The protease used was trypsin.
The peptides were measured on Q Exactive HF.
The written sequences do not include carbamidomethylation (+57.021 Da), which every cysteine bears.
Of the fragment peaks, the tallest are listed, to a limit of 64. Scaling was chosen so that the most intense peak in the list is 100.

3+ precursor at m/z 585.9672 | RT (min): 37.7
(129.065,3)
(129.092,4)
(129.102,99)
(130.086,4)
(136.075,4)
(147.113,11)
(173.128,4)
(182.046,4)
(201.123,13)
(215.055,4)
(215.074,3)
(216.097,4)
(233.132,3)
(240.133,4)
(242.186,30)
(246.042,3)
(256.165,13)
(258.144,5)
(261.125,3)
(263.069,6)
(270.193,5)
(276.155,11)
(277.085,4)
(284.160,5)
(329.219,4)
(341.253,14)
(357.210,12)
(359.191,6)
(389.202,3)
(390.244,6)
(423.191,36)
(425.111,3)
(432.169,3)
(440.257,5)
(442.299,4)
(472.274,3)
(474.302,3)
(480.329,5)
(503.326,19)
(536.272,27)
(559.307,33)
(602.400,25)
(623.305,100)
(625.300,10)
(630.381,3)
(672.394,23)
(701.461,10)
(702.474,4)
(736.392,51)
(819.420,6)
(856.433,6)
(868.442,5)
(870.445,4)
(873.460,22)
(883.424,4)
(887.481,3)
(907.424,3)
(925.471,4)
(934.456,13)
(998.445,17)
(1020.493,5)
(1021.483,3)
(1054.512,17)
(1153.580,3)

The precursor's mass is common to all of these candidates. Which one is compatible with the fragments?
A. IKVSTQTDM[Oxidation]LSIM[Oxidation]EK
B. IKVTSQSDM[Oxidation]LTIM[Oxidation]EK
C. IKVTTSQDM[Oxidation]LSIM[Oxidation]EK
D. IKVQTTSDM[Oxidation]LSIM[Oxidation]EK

C, IKVTTSQDM[Oxidation]LSIM[Oxidation]EK. Compare the matched b and y ions: 12 for A, 7 for B, 14 for C and 12 for D.

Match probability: 99%
Ion assignments:
mz,ion
129.10,y1-H2O
130.09,y1-NH3
147.11,y1
173.13,internal VT-CO
201.12,internal VT
216.10,internal SQ
233.13,internal M[Oxidation]L-CO
242.19,b2
258.14,y2-H2O
261.13,internal M[Oxidation]L
263.07,internal DM[Oxidation]
276.16,y2
277.09,internal M[Oxidation]E
329.22,internal KVT
341.25,b3
359.19,y3-CH4SO
389.20,internal VTTS
423.19,y3
432.17,internal TSQD
442.30,b4
472.27,y4-CH4SO
536.27,y4
559.31,y5-CH4SO
623.31,y5
630.38,b6
672.39,y6-CH4SO
736.39,y6
819.42,y7-CH4SO
856.43,b8-NH3
873.46,b8
883.42,y7
934.46,y8-CH4SO
998.45,y8
1020.49,b9
Likely interfering peptide: RIPIEDGSGEVVLSRK, 3+, precursor 585.66. Ions: b2 270.19, y3 390.24, b4 480.33, y4 503.33, y5 602.40, y6 701.46, b9 925.47, b10 1054.51, b11 1153.58